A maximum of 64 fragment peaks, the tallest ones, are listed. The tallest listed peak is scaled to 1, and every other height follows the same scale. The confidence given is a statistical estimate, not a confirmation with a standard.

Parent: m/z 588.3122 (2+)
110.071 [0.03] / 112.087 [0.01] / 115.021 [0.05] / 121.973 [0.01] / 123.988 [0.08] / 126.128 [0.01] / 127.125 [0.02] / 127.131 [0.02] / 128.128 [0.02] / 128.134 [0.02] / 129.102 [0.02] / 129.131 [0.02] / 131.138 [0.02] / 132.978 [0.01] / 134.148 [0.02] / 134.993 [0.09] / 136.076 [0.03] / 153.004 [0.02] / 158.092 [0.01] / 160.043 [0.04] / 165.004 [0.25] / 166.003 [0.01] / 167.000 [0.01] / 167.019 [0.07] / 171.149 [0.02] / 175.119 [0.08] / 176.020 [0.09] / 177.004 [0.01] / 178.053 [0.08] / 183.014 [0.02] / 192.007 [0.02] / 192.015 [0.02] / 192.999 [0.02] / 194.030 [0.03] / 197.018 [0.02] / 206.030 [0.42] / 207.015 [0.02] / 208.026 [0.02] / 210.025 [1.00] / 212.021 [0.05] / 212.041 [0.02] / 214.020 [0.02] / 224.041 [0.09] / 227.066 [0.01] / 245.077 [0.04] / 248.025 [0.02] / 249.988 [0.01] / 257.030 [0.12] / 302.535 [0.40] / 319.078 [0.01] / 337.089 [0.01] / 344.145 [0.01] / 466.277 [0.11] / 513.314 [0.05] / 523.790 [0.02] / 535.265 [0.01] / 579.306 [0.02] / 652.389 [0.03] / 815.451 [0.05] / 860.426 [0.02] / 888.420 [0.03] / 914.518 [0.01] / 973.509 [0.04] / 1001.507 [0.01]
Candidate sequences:
#1 EDVYRGPAIR [90%]
Modified residues: none
Error: +0.3 ppm
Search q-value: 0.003
Species: Mus musculus
Marked peaks:
110.071 [0.03] n/a / 112.087 [0.01] imm(R-NH3) / 115.021 [0.05] n/a / 121.973 [0.01] n/a / 123.988 [0.08] n/a / 126.128 [0.01] n/a / 127.125 [0.02] n/a / 127.131 [0.02] n/a / 128.128 [0.02] n/a / 128.134 [0.02] n/a / 129.102 [0.02] n/a / 129.131 [0.02] n/a / 131.138 [0.02] n/a / 132.978 [0.01] n/a / 134.148 [0.02] n/a / 134.993 [0.09] n/a / 136.076 [0.03] imm(Y) / 153.004 [0.02] n/a / 158.092 [0.01] y1-NH3 / 160.043 [0.04] n/a / 165.004 [0.25] n/a / 166.003 [0.01] n/a / 167.000 [0.01] n/a / 167.019 [0.07] n/a / 171.149 [0.02] n/a / 175.119 [0.08] y1 / 176.020 [0.09] n/a / 177.004 [0.01] n/a / 178.053 [0.08] n/a / 183.014 [0.02] n/a / 192.007 [0.02] n/a / 192.015 [0.02] n/a / 192.999 [0.02] n/a / 194.030 [0.03] n/a / 197.018 [0.02] n/a / 206.030 [0.42] n/a / 207.015 [0.02] n/a / 208.026 [0.02] n/a / 210.025 [1.00] n/a / 212.021 [0.05] n/a / 212.041 [0.02] n/a / 214.020 [0.02] n/a / 224.041 [0.09] n/a / 227.066 [0.01] b2-H2O / 245.077 [0.04] b2 / 248.025 [0.02] n/a / 249.988 [0.01] n/a / 257.030 [0.12] n/a / 302.535 [0.40] n/a / 319.078 [0.01] n/a / 337.089 [0.01] n/a / 344.145 [0.01] b3 / 466.277 [0.11] y8 2+ / 513.314 [0.05] y5 / 523.790 [0.02] y9 2+ / 535.265 [0.01] n/a / 579.306 [0.02] precursor-H2O 2+ / 652.389 [0.03] y6-NH3 / 815.451 [0.05] y7-NH3 / 860.426 [0.02] a8 / 888.420 [0.03] b8 / 914.518 [0.01] y8-NH3 / 973.509 [0.04] a9 / 1001.507 [0.01] b9

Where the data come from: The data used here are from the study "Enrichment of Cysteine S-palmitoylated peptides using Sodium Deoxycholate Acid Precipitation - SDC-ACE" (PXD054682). Organisms in this study: Acyrthosiphon pisum and Mus musculus. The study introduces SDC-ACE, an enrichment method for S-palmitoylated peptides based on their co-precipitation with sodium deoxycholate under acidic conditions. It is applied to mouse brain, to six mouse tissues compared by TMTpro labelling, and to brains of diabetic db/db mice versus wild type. Conditions of this sample: material: tissue membrane protein fraction (pooled TMT mix of six tissues); tmt channels: kidney, heart, brain, liver, brown adipose tissue, white adipose tissue (2 replicates each), tissue mixture; extract: SDC-ACE enriched de-palmitoylated peptides; method: TMTpro labelling, high pH RP fractionation, Orbitrap Exploris 480, HCD; fraction: high pH fraction 01. Protease for the digest: trypsin. The fragmentation method was HCD.